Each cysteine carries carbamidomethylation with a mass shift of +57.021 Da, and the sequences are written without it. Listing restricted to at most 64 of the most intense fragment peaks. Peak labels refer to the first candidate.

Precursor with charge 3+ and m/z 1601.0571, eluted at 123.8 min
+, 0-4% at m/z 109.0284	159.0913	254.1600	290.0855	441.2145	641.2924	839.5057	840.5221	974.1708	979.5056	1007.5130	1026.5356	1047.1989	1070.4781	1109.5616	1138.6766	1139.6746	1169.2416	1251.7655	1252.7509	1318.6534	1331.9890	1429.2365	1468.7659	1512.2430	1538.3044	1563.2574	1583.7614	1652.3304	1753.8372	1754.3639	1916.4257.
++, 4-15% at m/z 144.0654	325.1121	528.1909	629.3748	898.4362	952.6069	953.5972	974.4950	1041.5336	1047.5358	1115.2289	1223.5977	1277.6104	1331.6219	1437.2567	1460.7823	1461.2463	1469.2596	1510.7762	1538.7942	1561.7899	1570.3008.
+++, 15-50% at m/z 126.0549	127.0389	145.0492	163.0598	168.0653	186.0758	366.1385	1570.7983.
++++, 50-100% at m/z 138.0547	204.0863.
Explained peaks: y3 +M(ox)FK at 441.2145, y5 +AE at 641.2924, y7 +EK at 898.4362, y9 +GD at 1070.4781, b2 +RP at 254.1600, b5 +YIV at 629.3748, b7 +PI at 839.5057, b8 +L at 952.6069, b9 +W at 1138.6766, b10 +L at 1251.7655, ox HexNAc fragment at 138.0547, ox HexNAc fragment at 144.0654, ox HexNAc-2H2O at 168.0653, ox HexNAc-H2O at 186.0758, ox HexNAc at 204.0863, ox HexHexNAc at 366.1385, ox Hex2HexNAc at 528.1909, Y0(3+) at 979.5056, Y1(3+) at 1047.1989, Y0(2+) at 1468.7659, Y1(2+) at 1570.3008, W immonium at 159.0913
Plausible peptides: {"RPYIVPILWLN(HexNAc2Hex9)ETGTIGDEKAEM(ox)FK": "90%"}
PTMs: an N-glycan of composition HexNAc2Hex9 on N11 and oxidation on M23 | Elemental formula: C205H326N34O94S | Calculated mass: 4800.1495 Da | Mass error: -0.0 ppm | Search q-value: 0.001 | Protein: Platelet glycoprotein 4 (Cd36, Q08857) | Position in protein: 407-431 | Observed mass: 4800.149 Da | Order not shown by the fragments: R1-P2, Y3-V5, P6-I7, N11-I16, G17-D18, E19-K20, A21-E22, M23-K25

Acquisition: The origin of the sample is Mus musculus. Peptides were generated by digestion with trypsin.